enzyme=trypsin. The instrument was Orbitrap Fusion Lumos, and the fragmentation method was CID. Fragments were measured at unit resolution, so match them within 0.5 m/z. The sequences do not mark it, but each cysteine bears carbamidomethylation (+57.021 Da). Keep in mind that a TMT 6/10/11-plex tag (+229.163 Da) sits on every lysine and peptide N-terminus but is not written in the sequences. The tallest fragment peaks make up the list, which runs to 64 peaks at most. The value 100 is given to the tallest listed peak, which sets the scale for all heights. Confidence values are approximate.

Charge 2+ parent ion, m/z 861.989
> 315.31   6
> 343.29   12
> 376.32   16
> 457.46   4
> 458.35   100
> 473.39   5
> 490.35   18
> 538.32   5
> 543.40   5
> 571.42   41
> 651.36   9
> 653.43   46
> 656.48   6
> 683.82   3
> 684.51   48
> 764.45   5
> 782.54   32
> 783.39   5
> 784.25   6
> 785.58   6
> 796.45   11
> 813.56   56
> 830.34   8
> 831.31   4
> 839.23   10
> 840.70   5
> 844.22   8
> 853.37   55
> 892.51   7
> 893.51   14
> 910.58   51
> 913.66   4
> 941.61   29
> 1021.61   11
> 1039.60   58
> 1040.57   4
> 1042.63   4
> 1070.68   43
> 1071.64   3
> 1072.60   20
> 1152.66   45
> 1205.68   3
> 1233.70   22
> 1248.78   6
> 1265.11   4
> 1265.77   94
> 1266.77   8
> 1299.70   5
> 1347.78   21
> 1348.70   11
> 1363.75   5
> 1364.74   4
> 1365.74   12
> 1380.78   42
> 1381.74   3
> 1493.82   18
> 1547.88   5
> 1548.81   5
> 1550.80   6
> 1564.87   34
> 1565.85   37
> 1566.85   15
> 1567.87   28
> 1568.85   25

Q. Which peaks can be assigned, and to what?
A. 315.31 -> a1 | 343.29 -> b1 | 376.32 -> y1 | 458.35 -> b2 | 473.39 -> y2-NH3 | 490.35 -> y2 | 543.40 -> a3 | 571.42 -> b3 | 653.43 -> y3 | 656.48 -> a4 | 684.51 -> b4 | 764.45 -> y4-H2O | 782.54 -> y4 | 783.39 -> y4 isotope | 785.58 -> a5 | 813.56 -> b5 | 853.37 -> parent-H2O²⁺ | 892.51 -> y5-H2O | 893.51 -> y5-NH3 | 910.58 -> y5 | 913.66 -> a6 | 941.61 -> b6 | 1021.61 -> y6-H2O | 1039.60 -> y6 | 1040.57 -> y6 isotope | 1042.63 -> a7 | 1070.68 -> b7 | 1071.64 -> b7 isotope | 1152.66 -> y7 | 1205.68 -> a8 | 1233.70 -> b8 | 1248.78 -> y8-NH3 | 1265.77 -> y8 | 1266.77 -> y8 isotope | 1347.78 -> b9 | 1348.70 -> b9 isotope | 1363.75 -> y9-NH3 | 1364.74 -> y9-NH3 isotope | 1380.78 -> y9 | 1381.74 -> y9 isotope

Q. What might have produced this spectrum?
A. LDLLEQEYNK (prob. 0.99)

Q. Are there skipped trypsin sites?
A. There are none.